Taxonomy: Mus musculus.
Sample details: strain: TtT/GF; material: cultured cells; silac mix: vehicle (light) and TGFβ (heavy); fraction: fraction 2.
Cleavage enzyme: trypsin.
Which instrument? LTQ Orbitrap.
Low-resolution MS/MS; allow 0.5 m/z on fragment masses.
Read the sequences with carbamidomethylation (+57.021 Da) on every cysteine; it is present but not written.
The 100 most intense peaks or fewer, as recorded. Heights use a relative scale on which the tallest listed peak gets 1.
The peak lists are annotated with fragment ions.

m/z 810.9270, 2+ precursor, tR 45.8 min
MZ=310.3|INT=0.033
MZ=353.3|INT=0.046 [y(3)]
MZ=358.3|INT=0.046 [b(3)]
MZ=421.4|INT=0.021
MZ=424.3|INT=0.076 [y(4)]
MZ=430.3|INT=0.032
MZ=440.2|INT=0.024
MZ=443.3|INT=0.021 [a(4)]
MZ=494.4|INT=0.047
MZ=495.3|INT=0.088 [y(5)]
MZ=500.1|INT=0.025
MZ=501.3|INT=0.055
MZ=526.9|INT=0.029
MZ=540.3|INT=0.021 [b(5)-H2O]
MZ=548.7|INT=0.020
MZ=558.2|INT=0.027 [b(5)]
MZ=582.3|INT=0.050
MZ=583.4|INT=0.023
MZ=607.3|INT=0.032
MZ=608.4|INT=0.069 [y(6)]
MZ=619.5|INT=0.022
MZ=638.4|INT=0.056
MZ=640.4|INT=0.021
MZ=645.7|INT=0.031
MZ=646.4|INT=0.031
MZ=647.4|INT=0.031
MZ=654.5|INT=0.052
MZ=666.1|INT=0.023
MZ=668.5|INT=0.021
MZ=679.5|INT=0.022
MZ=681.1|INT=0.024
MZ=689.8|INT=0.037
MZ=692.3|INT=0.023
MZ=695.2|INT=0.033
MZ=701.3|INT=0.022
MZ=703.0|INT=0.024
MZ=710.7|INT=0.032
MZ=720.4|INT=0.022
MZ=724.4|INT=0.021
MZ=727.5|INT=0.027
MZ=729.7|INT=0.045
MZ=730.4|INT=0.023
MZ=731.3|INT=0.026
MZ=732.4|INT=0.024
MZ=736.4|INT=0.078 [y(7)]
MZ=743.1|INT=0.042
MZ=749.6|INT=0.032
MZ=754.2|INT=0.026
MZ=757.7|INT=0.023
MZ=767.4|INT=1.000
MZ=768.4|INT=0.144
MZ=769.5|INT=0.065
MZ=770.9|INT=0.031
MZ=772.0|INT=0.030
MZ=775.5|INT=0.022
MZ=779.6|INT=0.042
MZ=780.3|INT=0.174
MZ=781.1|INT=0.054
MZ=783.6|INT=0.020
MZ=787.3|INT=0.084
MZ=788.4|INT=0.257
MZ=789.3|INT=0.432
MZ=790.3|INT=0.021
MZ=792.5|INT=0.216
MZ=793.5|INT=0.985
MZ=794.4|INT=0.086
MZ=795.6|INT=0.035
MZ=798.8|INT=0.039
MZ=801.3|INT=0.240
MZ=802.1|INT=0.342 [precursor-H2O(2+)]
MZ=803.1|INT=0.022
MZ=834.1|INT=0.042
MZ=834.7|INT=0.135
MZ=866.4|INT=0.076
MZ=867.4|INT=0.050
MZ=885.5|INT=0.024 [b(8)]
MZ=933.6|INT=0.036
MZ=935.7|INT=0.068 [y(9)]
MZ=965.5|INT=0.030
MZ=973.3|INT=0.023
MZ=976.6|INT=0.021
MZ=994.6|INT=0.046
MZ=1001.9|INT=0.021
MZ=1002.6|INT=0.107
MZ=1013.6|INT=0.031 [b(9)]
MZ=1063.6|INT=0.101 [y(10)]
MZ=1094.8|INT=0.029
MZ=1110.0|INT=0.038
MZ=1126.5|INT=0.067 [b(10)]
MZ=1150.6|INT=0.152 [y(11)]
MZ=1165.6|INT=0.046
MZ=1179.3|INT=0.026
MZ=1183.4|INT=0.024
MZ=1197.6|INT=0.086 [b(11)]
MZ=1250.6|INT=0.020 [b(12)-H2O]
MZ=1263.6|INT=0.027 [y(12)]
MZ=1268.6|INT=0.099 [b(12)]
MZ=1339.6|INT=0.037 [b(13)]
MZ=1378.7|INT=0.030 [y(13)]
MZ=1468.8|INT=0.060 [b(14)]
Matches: {"IEDLSQQAQLAAAEK[Label:13C(6)]": "99%"}
Modifications: a heavy SILAC label on K15
Share of listed intensity explained: 21%
Bonds covered: 12 of 14
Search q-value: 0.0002
Protein: Nascent polypeptide-associated complex subunit alpha (Naca, Q60817)
Protein positions: 128-142
Taxon: Mus musculus
Observed mass: 1619.839 Da
Residues the ladder does not order: I1-E2, Q7-A8